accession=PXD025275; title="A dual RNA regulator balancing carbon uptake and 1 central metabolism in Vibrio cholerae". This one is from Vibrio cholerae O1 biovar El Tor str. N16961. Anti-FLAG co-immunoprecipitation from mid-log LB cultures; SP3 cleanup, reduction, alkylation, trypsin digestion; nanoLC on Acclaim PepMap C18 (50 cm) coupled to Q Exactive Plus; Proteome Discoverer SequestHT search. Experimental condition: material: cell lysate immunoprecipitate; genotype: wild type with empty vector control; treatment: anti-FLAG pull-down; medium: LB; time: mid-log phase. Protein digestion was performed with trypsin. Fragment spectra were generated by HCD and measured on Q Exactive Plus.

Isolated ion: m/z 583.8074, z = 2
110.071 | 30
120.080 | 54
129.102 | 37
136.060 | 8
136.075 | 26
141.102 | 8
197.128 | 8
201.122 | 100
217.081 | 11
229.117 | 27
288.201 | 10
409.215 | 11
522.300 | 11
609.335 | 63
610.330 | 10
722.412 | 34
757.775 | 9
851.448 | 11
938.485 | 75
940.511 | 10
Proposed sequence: DLSELSLYAR
Confidence: 0.99
Formula: C51H83N13O18
Precursor mass error: +2.0 ppm
Bond coverage: 6 of 9
Precursor neutral mass: 1165.600 Da
Order not fixed by the main ion series: D1-L2, Y8-R10
Ion assignments:
201.122 a2
938.485 y8
609.335 y5
722.412 y6
229.117 b2
136.075 immonium Y
851.448 y7
217.081 internal SE
522.300 y4
409.215 y3